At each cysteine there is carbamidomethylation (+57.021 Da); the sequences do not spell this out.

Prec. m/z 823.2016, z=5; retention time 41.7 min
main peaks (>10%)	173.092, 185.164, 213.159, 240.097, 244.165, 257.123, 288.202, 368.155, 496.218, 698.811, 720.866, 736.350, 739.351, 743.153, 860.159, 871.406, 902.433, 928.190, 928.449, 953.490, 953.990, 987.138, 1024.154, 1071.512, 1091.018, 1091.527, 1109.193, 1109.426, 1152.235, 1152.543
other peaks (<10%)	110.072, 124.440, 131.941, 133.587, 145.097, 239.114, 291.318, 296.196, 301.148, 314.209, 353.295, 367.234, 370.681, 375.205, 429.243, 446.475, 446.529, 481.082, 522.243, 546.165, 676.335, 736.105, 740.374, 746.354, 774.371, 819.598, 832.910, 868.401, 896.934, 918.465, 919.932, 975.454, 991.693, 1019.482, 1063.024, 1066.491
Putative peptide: LVTAQQQQQQQQHQQQGSMAGLSHLQQSLMSHSGQPK isolated at M+1 (less likely) or LVTAQQQ(deam)QQQQQHQQQGSMAGLSHLQQSLMSHSGQPK (less likely) or LVTAQQ(deam)QQQQQQHQQQGSMAGLSHLQQSLMSHSGQPK (less likely) or LVTAQQQQ(deam)QQQQHQQQGSMAGLSHLQQSLMSHSGQPK (less likely)
Observed mass: 4110.972 Da (M+1 peak)
Fragment ions for the leading candidate: 110.072 -> immonium H; 185.164 -> a2; 213.159 -> b2; 244.165 -> y2; 296.196 -> b3-H2O; 301.148 -> int. TAQ; 314.209 -> b3; 367.234 -> b4-H2O; 370.681 -> y7++; 429.243 -> y4; 522.243 -> int. QQQH; 720.866 -> y13++; 740.374 -> y7; 819.598 -> p-NH3^5; 832.910 -> y15++; 871.406 -> y8; 953.490 -> y18++; 953.990 -> y18++ isotope; 1071.512 -> y10; 1091.018 -> y21++; 1091.527 -> y21++ isotope

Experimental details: organism=Homo sapiens. The peptides come from proteins digested with trypsin. Precursors were fragmented using HCD.